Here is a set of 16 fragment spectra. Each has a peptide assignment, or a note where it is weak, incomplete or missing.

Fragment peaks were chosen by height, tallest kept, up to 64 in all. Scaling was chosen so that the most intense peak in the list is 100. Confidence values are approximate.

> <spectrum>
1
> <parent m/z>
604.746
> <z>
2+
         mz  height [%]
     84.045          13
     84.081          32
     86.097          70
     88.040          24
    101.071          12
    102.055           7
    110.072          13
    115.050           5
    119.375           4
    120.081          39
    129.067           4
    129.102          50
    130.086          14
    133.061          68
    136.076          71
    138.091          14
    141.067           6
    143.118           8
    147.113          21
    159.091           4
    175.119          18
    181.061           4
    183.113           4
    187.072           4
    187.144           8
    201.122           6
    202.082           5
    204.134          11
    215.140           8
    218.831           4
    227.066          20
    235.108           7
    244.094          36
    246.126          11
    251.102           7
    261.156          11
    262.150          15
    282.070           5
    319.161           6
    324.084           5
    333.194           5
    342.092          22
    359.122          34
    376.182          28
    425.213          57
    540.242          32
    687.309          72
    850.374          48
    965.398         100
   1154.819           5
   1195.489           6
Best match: DQDYFDYSR
Assignment confidence: near certain
Competing matches: nothing close
Molecular formula: C53H69N13O20
Peak identities: 965.40: y7+ | 687.31: y5+ | 136.08: immonium Y | 425.21: y3+ | 850.37: y6+ | 120.08: immonium F | 244.09: b2+ | 359.12: b3+ | 540.24: y4+ | 88.04: a1+ | 342.09: b3-NH3+ | 227.07: b2-NH3+ | 175.12: y1+ | 262.15: y2+ | 84.05: immonium Q-NH3 | 101.07: immonium Q | 251.10: internal YS

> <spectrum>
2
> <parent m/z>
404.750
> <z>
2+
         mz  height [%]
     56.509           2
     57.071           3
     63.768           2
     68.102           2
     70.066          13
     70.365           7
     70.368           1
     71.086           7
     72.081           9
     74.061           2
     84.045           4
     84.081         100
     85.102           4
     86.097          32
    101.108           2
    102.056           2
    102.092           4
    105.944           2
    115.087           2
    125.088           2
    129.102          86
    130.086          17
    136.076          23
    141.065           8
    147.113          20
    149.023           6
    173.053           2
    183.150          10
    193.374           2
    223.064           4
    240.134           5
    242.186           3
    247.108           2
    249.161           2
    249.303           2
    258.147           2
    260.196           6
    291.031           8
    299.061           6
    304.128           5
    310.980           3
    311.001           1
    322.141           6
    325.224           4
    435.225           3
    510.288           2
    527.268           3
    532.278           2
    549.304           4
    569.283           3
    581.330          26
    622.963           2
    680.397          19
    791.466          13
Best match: KVASYIK
Assignment confidence: near certain
Competing matches: nothing close
Molecular formula: C38H65N9O10
Peak identities: 84.08: immonium K-NH3 | 129.10: y1-H2O+ | 86.10: immonium L/I | 581.33: y5+ | 136.08: immonium Y | 147.11: y1+ | 680.40: y6+ | 130.09: y1-NH3+ | 72.08: immonium V | 260.20: y2+ | 322.14: internal ASY | 240.13: internal VAS-H2O | 304.13: internal ASY-H2O | 549.30: b5+ | 435.23: internal ASYI | 242.19: y2-H2O+ | 101.11: a1+ | 532.28: b5-NH3+ | 258.15: internal VAS | 510.29: y4+

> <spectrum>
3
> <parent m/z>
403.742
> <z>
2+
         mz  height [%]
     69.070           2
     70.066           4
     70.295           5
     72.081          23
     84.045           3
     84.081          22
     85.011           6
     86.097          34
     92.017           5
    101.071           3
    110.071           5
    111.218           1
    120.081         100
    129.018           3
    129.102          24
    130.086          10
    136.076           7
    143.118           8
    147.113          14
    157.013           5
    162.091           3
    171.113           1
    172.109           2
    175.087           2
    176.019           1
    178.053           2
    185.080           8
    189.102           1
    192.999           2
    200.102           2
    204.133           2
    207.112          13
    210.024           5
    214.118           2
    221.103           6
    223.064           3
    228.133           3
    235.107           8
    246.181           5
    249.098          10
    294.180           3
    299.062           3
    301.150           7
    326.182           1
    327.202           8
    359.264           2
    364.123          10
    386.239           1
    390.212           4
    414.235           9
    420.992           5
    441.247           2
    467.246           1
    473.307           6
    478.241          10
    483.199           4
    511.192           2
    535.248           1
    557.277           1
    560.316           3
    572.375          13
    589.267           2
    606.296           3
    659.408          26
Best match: FSVNLVK
Assignment confidence: near certain
Competing matches: nothing close
Molecular formula: C38H63N9O10
Peak identities: 120.08: immonium F | 86.10: immonium L/I | 659.41: y6+ | 129.10: y1-H2O+ | 72.08: immonium V | 84.08: immonium K-NH3 | 147.11: y1+ | 207.11: a2+ | 572.38: y5+ | 130.09: y1-NH3+ | 414.24: internal SVNL | 327.20: internal VNL | 235.11: b2+ | 301.15: internal SVN | 473.31: y4+ | 246.18: y2+ | 228.13: internal NL | 214.12: internal VN | 359.26: y3+

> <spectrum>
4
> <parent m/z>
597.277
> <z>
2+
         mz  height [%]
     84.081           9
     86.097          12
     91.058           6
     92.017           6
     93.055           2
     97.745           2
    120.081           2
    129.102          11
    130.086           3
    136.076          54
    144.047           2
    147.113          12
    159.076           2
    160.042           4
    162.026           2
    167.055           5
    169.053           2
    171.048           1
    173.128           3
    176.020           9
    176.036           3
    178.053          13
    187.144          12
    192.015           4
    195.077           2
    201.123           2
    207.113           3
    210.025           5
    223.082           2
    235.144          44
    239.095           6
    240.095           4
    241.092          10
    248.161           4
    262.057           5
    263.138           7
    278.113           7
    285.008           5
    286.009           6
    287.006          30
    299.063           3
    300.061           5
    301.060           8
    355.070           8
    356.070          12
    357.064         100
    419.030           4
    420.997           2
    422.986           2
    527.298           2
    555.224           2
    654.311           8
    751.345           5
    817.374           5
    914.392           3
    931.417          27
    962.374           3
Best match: YVNYNYETK
Assignment confidence: near certain
Competing matches: nothing close
Molecular formula: C55H76N12O18
Peak identities: 136.08: immonium Y | 235.14: a2+ | 931.42: y7+ | 147.11: y1+ | 129.10: y1-H2O+ | 84.08: immonium K-NH3 | 654.31: y5+ | 263.14: b2+ | 817.37: y6+ | 248.16: y2+ | 130.09: y1-NH3+ | 914.39: y7-NH3+ | 555.22: internal NYNY

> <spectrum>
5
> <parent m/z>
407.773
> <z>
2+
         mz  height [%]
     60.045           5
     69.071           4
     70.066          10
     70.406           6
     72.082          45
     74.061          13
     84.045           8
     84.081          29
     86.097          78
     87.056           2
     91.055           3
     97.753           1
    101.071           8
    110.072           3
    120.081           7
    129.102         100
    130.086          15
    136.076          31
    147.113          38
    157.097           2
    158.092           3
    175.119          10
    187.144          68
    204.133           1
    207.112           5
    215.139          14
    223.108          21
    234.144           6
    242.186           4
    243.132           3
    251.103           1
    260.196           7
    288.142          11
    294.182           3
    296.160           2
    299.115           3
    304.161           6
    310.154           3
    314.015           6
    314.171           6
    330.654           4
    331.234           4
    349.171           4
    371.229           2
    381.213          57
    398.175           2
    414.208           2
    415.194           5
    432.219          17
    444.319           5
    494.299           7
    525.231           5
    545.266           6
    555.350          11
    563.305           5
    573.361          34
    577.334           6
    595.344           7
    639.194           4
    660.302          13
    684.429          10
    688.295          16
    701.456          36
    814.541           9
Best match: IKELALK
Assignment confidence: very likely
Competing matches: nothing close
Molecular formula: C38H71N9O10
Peak identities: 129.10: y1-H2O+ | 86.10: immonium L/I | 147.11: y1+ | 701.46: y6+ | 573.36: y5+ | 84.08: immonium K-NH3 | 130.09: y1-NH3+ | 555.35: b5+ | 684.43: y6-NH3+ | 814.54: prec+ | 84.05: immonium E-H2O | 260.20: y2+ | 314.17: internal ELA | 234.14: b4-NH3++ | 444.32: y4+ | 331.23: y3+ | 242.19: b2+ | 296.16: internal ELA-H2O | 371.23: b3+

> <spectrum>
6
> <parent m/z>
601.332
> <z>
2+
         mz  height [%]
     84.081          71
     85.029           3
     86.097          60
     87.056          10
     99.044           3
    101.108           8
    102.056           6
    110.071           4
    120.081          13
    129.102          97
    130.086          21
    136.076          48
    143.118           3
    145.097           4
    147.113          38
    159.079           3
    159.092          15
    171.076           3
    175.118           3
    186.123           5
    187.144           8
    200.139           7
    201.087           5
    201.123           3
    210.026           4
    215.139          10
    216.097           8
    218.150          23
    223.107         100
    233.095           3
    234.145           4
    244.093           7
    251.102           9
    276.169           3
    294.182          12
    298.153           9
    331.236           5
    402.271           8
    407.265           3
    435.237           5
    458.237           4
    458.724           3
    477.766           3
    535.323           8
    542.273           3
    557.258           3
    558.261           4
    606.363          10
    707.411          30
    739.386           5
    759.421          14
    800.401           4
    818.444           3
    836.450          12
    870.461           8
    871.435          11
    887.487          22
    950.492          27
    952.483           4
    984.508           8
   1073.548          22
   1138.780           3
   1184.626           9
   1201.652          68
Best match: KWQDIEALAK
Assignment confidence: near certain
Competing matches: nothing close
Molecular formula: C55H88N14O16
Peak identities: 129.10: y1-H2O+ | 84.08: immonium K-NH3 | 1201.65: prec+ | 86.10: immonium L/I | 147.11: y1+ | 218.15: y2+ | 887.49: y8+ | 1073.55: y9+ | 130.09: y1-NH3+ | 159.09: immonium W | 759.42: y7+ | 871.44: b7+ | 298.15: b2-NH3+ | 101.11: a1+ | 402.27: y4+ | 870.46: y8-NH3+ | 984.51: b8+ | 200.14: y2-H2O+ | 102.06: immonium E | 435.24: y8-H2O++ | 331.24: y3+ | 800.40: b6+ | 558.26: b4+ | 201.12: y2-NH3+

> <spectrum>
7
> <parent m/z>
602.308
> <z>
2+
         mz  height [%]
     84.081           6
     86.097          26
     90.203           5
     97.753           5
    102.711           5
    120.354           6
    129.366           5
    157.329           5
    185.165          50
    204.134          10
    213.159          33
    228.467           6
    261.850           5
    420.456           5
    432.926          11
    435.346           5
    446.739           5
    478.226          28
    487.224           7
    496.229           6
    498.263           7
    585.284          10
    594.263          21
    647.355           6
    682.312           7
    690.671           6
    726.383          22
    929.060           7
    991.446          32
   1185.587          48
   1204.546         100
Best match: IVSMNFYTTK
Assignment confidence: toss-up
Competing matches: nothing close
Peak identities: 185.17: a2+ | 213.16: b2+ | 991.45: y8+ | 86.10: immonium L/I | 487.22: y8-H2O++ | 496.23: y8++ | 84.08: immonium K-NH3

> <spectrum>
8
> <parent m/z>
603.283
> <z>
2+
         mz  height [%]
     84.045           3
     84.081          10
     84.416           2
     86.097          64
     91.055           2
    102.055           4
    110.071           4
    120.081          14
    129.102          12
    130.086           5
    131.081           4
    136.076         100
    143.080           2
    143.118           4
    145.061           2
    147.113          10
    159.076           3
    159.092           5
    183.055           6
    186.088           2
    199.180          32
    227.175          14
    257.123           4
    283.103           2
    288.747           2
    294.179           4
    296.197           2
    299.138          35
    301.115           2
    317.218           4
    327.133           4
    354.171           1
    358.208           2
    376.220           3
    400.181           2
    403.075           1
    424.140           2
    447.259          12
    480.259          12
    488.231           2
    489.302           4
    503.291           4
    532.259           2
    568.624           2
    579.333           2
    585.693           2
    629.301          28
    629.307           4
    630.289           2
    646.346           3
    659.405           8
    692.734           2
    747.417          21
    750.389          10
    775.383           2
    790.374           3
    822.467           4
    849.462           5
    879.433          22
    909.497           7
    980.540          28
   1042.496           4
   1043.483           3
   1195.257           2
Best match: YYEGNVWFK
Assignment confidence: near certain
Competing matches: nothing close
Molecular formula: C60H76N12O15
Peak identities: 136.08: immonium Y | 299.14: a2+ | 879.43: y7+ | 120.08: immonium F | 129.10: y1-H2O+ | 480.26: y3+ | 147.11: y1+ | 750.39: y6+ | 84.08: immonium K-NH3 | 130.09: y1-NH3+ | 159.09: immonium W | 327.13: b2+ | 1042.50: y8+ | 294.18: y2+ | 102.06: immonium E | 84.05: immonium E-H2O | 400.18: internal EGNV | 301.12: internal EGN | 579.33: y4+ | 283.10: internal EGN-H2O

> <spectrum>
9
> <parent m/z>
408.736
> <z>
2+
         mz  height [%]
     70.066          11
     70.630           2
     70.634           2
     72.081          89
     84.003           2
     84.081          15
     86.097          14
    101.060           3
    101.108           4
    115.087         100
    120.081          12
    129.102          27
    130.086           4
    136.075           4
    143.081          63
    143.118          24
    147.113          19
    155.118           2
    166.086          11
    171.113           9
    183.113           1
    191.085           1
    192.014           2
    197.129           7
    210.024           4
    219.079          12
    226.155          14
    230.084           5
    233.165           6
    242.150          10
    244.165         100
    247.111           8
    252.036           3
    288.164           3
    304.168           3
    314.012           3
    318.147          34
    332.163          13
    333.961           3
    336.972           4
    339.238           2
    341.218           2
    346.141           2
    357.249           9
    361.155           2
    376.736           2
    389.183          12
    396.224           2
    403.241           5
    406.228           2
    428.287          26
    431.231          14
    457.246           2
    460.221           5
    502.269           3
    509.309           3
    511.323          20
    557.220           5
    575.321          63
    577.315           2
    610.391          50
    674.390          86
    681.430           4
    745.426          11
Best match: AAVM(+15.99)ALPK
Assignment confidence: near certain
Competing matches: nothing close
Molecular formula: C36H65N9O10S
Peak identities: 115.09: a2+ | 244.17: y2+ | 72.08: immonium V | 674.39: y6+ | 575.32: y5+ | 143.08: b2+ | 610.39: y6-CH4SO+ | 318.15: internal AVM(+15.99) | 129.10: y1-H2O+ | 428.29: y4+ | 143.12: internal AV-CO | 511.32: y5-CH4SO+ | 147.11: y1+ | 84.08: immonium K-NH3 | 226.16: y2-H2O+ | 431.23: internal VM(+15.99)AL | 86.10: immonium L/I | 332.16: internal M(+15.99)AL | 219.08: internal M(+15.99)A | 389.18: b4+ | 745.43: y7+ | 70.07: immonium P | 242.15: b3+ | 171.11: internal AV | 357.25: y3+ | 247.11: internal VM(+15.99) | 460.22: b5+ | 681.43: y7-CH4SO+ | 130.09: y1-NH3+ | 101.11: immonium K | 288.16: y5++ | 509.31: b6-CH4SO+ | 339.24: y3-H2O+ | 376.74: prec-CH4SO++ | 396.22: b5-CH4SO+ | 191.09: internal M(+15.99)A-CO

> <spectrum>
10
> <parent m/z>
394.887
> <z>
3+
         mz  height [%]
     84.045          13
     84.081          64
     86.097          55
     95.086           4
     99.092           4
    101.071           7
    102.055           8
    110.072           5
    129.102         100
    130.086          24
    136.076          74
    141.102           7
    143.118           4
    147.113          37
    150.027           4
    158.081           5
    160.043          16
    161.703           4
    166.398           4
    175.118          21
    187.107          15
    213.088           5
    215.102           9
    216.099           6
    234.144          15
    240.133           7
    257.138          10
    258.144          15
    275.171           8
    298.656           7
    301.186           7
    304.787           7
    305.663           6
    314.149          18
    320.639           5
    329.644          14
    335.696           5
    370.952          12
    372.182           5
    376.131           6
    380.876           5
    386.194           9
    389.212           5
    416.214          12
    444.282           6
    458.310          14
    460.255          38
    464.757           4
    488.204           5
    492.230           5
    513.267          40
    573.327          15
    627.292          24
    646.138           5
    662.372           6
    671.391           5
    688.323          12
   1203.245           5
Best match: TKGEPPIANQK
Assignment confidence: near certain
Competing matches: nothing close
Molecular formula: C51H87N15O17
Peak identities: 129.10: y1-H2O+ | 84.08: immonium K-NH3 | 86.10: immonium L/I | 513.27: b5+ | 460.26: y4+ | 147.11: y1+ | 130.09: y1-NH3+ | 258.14: y2-NH3+ | 573.33: y5+ | 84.05: immonium E-H2O | 416.21: b4+ | 257.14: b5++ | 275.17: y2+ | 102.06: immonium E | 101.07: immonium Q | 305.66: b6++ | 335.70: y6++ | 372.18: y3-NH3+ | 389.21: y3+

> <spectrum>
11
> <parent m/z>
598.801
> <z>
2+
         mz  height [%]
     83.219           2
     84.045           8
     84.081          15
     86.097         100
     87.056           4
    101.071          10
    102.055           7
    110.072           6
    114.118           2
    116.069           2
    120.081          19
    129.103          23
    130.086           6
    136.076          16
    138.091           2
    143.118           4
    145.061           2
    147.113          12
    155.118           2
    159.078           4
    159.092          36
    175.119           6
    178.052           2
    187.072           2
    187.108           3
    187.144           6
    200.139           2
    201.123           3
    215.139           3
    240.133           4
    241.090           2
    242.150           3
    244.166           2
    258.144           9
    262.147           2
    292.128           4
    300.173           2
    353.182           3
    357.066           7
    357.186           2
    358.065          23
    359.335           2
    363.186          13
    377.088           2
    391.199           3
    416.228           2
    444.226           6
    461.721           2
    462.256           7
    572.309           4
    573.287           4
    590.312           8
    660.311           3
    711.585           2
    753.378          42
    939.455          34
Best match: SGLWYQVTDK
Assignment confidence: near certain
Competing matches: nothing close
Molecular formula: C55H81N13O17
Peak identities: 86.10: immonium L/I | 753.38: y6+ | 159.09: immonium W | 939.46: y7+ | 129.10: y1-H2O+ | 136.08: immonium Y | 84.08: immonium K-NH3 | 363.19: y3+ | 147.11: y1+ | 101.07: immonium Q | 258.14: b3+ | 590.31: y5+ | 84.05: immonium Q-NH3 | 462.26: y4+ | 130.09: y1-NH3+ | 444.23: b4+ | 572.31: y5-H2O+ | 292.13: internal YQ | 240.13: b3-H2O+ | 573.29: y5-NH3+ | 391.20: internal YQV | 201.12: internal VT | 145.06: b2+ | 461.72: y7-NH3++ | 300.17: internal LW | 416.23: a4+

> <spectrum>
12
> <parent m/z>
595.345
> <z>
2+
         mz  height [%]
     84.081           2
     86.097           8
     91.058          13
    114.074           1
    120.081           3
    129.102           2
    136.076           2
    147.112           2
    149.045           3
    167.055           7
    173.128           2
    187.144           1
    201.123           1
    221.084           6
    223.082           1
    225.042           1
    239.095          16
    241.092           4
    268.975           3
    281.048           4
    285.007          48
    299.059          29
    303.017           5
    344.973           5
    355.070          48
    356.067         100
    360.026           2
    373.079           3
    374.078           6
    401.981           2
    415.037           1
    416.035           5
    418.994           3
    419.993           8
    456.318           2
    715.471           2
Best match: SLEQYIPVLK
Assignment confidence: very likely
Competing matches: nothing close
Molecular formula: C56H92N12O16
Peak identities: 86.10: immonium L/I | 456.32: y4+ | 173.13: a2+ | 136.08: immonium Y | 84.08: immonium K-NH3 | 129.10: y1-H2O+ | 147.11: y1+ | 201.12: b2+

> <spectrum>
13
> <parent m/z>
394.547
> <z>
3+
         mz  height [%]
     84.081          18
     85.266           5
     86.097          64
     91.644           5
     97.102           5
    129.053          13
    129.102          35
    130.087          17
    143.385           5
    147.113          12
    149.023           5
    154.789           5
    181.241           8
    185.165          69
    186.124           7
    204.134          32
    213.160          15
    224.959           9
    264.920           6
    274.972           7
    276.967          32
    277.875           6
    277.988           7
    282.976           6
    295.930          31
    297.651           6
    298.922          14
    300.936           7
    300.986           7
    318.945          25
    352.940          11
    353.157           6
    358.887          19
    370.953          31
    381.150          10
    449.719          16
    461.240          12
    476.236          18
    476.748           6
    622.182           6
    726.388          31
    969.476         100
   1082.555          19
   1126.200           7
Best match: VIAGDHKGAEGK
Assignment confidence: near certain
Competing matches: nothing close
Molecular formula: C50H84N16O17
Peak identities: 969.48: y10+ | 185.17: a2+ | 86.10: immonium L/I | 129.10: y1-H2O+ | 204.13: y2+ | 726.39: y7+ | 1082.56: y11+ | 84.08: immonium K-NH3 | 476.24: y10-H2O++ | 130.09: y1-NH3+ | 449.72: y9++ | 213.16: b2+ | 147.11: y1+ | 461.24: y5+ | 381.15: internal AGDH | 186.12: y2-H2O+

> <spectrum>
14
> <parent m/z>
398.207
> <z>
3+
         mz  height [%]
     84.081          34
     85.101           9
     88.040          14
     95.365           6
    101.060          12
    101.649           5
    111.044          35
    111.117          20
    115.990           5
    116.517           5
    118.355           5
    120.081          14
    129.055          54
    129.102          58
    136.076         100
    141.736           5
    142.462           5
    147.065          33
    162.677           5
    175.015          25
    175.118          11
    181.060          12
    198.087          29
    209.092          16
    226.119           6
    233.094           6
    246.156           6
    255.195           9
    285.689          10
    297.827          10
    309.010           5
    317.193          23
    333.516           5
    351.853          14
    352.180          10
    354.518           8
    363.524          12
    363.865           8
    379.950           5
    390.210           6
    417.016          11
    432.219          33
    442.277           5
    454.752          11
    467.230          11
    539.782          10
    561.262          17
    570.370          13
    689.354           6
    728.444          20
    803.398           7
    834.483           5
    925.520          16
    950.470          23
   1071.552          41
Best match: NKFNKEDAAR
Assignment confidence: near certain
Competing matches: nothing close
Molecular formula: C50H81N17O17
Peak identities: 84.08: immonium K-NH3 | 432.22: y4+ | 950.47: y8+ | 317.19: y3+ | 561.26: y5+ | 120.08: immonium F | 88.04: immonium D | 175.12: y1+ | 539.78: y9++ | 803.40: y7+ | 226.12: b2-NH3+ | 689.35: y6+ | 246.16: y2+ | 390.21: b3+

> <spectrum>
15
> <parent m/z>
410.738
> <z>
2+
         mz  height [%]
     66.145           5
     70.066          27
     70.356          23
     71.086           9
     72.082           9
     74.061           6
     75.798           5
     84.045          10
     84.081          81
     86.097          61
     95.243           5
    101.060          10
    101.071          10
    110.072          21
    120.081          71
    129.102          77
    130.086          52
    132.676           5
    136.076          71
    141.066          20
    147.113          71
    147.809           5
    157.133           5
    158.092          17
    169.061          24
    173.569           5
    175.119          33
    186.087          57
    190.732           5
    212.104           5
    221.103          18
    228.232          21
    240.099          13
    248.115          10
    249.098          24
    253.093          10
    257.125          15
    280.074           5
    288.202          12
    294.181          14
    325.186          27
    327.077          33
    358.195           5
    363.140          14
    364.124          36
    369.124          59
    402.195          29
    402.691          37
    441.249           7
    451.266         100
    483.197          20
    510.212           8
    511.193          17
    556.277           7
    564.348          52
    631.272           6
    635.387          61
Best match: ANALYLR
Assignment confidence: near certain
Competing matches: nothing close
Molecular formula: C37H61N11O10
Peak identities: 451.27: y3+ | 136.08: immonium Y | 635.39: y5+ | 86.10: immonium L/I | 186.09: b2+ | 564.35: y4+ | 175.12: y1+ | 169.06: b2-NH3+ | 158.09: a2+ | 257.13: b3+ | 240.10: b3-NH3+ | 288.20: y2+

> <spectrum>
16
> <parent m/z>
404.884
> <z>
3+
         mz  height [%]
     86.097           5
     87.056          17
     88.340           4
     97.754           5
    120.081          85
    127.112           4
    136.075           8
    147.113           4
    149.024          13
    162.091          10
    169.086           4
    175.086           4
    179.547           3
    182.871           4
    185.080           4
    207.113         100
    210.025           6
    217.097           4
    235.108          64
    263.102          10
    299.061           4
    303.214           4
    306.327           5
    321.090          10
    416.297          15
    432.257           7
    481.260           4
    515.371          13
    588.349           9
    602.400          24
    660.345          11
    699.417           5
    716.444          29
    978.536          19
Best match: SFDFNSVLRK
Assignment confidence: near certain
Competing matches: nothing close
Molecular formula: C55H85N15O16
Peak identities: 207.11: a2+ | 120.08: immonium F | 235.11: b2+ | 716.44: y6+ | 602.40: y5+ | 978.54: y8+ | 87.06: immonium N | 416.30: y3+ | 515.37: y4+ | 263.10: internal FD | 432.26: y7++ | 699.42: y6-NH3+ | 86.10: immonium L/I | 481.26: y8-NH3++ | 217.10: b2-H2O+ | 303.21: y2+ | 147.11: y1+

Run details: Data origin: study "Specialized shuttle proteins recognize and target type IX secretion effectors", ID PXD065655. Sample origin: Flavobacterium johnsoniae. Enzyme used for proteolysis: trypsin. The mass spectrometer used for acquisition was Q Exactive Plus. The software merged each recognised isotope cluster into one peak at charge 1.